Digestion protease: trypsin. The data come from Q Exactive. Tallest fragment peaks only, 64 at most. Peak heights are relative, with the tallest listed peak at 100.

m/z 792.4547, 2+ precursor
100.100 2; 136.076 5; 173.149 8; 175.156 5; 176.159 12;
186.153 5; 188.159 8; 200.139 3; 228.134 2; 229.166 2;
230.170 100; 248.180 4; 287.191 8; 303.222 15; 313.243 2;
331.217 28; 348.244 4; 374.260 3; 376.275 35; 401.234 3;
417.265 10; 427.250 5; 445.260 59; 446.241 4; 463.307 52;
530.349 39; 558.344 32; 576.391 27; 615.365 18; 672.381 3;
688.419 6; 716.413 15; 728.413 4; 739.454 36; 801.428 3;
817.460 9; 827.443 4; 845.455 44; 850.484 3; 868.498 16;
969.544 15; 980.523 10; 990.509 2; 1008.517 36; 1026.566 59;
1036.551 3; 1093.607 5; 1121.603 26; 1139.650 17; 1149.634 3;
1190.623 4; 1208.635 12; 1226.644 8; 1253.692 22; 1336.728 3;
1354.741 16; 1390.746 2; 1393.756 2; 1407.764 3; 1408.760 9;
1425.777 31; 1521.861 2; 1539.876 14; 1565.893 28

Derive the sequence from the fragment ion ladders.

Precursor m/z 792.4547, charge 2+, neutral mass 1582.895 Da.

In the y series, reading runs from the C-terminus and begins at water plus a proton (19.018):
y1 376.275: +357.257 = K(+229.16)
y2 463.307: +87.032 = S
y3 576.391: +113.084 = L/I
y4 739.454: +163.063 = Y
y5 868.498: +129.044 = E
y6 969.544: +101.046 = T
y7 1026.566: +57.022 = G
y8 1139.650: +113.084 = L/I
y9 1253.692: +114.042 = N
Gap from the last y ion to MH+: 330.21 = T with the terminal +229.16

b ions read from the N-terminal end; the starting point is a proton (1.007):
b1 331.217: +330.210 = T with the terminal +229.16
b2 445.260: +114.043 = N
b3 558.344: +113.084 = L/I
b4 615.365: +57.021 = G
b5 716.413: +101.048 = T
b6 845.455: +129.042 = E
b7 1008.517: +163.062 = Y
b8 1121.603: +113.086 = L/I
b9 1208.635: +87.032 = S
MH+ minus water minus the last b ion: 357.26 = K(+229.16)

The match is the peptide [TMT6plex]-TNIGTEYLSK[TMT6plex]. Its calculated mass is 1582.897 Da. The mass differences alone cannot distinguish L from I.

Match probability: 99%
Peak assignments: {"376.275": "y1", "463.307": "y2", "576.391": "y3", "739.454": "y4", "868.498": "y5", "969.544": "y6", "1026.566": "y7", "1139.650": "y8", "1253.692": "y9", "331.217": "b1", "445.260": "b2", "558.344": "b3", "615.365": "b4", "716.413": "b5", "845.455": "b6", "1008.517": "b7", "1121.603": "b8", "1208.635": "b9", "850.484": "y5-H2O", "427.250": "b2-H2O", "827.443": "b6-H2O", "990.509": "b7-H2O", "1190.623": "b9-H2O", "303.222": "a1", "417.265": "a2", "530.349": "a3", "688.419": "a5", "817.460": "a6", "980.523": "a7", "1093.607": "a8", "200.139": "internal NI-CO", "228.134": "internal NI", "136.076": "imm. Y", "230.170": "whole tag"}